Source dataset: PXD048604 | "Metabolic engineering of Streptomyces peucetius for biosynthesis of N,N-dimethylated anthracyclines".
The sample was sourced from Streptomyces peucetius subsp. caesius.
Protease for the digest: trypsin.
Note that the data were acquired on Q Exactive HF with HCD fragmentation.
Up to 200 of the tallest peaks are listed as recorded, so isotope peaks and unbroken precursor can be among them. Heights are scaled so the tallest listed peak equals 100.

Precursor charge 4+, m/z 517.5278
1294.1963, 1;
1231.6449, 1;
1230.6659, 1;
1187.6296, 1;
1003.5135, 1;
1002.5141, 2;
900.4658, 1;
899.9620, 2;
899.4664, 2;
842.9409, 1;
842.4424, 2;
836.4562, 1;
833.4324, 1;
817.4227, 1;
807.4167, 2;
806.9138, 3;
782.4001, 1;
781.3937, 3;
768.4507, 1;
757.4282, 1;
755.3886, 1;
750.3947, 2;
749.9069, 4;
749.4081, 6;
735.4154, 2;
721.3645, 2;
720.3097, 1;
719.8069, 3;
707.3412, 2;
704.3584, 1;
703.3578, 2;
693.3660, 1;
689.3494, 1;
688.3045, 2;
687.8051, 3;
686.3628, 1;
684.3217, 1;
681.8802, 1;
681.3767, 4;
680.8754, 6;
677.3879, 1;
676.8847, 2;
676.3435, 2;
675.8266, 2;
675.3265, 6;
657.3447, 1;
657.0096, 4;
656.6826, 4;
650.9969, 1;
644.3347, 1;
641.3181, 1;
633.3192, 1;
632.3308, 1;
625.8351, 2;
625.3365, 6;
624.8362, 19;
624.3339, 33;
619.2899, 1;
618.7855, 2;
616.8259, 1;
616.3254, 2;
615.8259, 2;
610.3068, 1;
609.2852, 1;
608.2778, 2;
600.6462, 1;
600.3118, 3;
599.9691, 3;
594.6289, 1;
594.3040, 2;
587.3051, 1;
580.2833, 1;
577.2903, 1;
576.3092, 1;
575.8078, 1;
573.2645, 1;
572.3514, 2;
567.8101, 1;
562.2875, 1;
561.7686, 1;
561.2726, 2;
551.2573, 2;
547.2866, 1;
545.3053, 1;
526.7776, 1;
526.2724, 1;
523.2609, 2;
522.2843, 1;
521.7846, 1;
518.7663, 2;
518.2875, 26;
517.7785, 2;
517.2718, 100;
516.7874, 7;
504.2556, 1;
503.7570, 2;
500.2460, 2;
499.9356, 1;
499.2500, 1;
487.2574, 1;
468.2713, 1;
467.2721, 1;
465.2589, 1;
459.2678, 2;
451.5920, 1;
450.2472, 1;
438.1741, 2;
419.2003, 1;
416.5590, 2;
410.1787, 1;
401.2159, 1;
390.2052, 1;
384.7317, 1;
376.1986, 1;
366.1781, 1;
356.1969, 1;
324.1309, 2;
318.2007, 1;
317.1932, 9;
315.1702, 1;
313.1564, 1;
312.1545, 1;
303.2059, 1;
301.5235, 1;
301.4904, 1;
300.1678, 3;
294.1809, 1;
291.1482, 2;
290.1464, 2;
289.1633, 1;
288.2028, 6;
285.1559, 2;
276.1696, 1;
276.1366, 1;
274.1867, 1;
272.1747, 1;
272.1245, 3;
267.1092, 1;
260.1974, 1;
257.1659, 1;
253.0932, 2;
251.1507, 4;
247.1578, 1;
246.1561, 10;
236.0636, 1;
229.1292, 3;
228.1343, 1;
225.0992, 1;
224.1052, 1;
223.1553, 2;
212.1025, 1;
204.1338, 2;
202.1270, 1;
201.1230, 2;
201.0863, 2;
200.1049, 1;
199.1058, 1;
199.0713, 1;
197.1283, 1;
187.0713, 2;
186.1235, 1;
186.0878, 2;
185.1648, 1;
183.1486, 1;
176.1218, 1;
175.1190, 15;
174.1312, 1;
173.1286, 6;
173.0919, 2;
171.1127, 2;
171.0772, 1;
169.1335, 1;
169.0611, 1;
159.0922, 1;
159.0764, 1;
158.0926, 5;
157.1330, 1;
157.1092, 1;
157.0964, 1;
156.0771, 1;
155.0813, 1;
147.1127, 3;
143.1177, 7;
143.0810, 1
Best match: VGINADHLPVNRPHATEAR [confident]
Mods: none; Monoisotopic mass: 2066.0770 Da; Intensity explained: 33%; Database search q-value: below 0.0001; Observed mass: 2066.082 Da; Order not fixed by the main ion series: N11-R12, P13-H14, A15-E17
Identified fragments: b2 at 157.0964 | y1-H2O at 157.1092 | y1-NH3 at 158.0926 | y1 at 175.1190 | y1 13C at 176.1218 | y2-NH3 at 229.1292 | y2 at 246.1561 | y2 13C at 247.1578 | internal GIN at 285.1559 | internal ADH at 324.1309 | internal DHL at 366.1781 | y11+++ at 416.5590 | internal NADH at 438.1741 | b9-H2O++ at 450.2472 | internal PVNR at 467.2721 | internal PVNR 13C at 468.2713 | y13+++ at 499.9356 | y9++ at 526.2724 | y9++ 13C at 526.7776 | y5 at 547.2866 | y10++ at 575.8078 | y10++ 13C at 576.3092 | y16+++ at 599.9691 | y11-NH3++ at 615.8259 | y11-NH3++ 13C at 616.3254 | y11-NH3++ 13C2 at 616.8259 | y11++ at 624.3339 | y11++ 13C at 624.8362 | y11++ 13C2 at 625.3365 | y11++ 13C3 at 625.8351 | y18+++ at 656.6826 | y12++ at 680.8754 | y12++ 13C at 681.3767 | y12++ 13C2 at 681.8802 | b7-H2O at 689.3494 | b7 at 707.3412 | y13++ at 749.4081 | y13++ 13C at 749.9069 | y7 at 781.3937 | y7 13C at 782.4001 | y14++ at 806.9138 | y14++ 13C at 807.4167 | y15-H2O++ at 833.4324 | y15++ at 842.4424 | y15++ 13C at 842.9409 | y16++ at 899.4664 | y16++ 13C at 899.9620 | y16++ 13C2 at 900.4658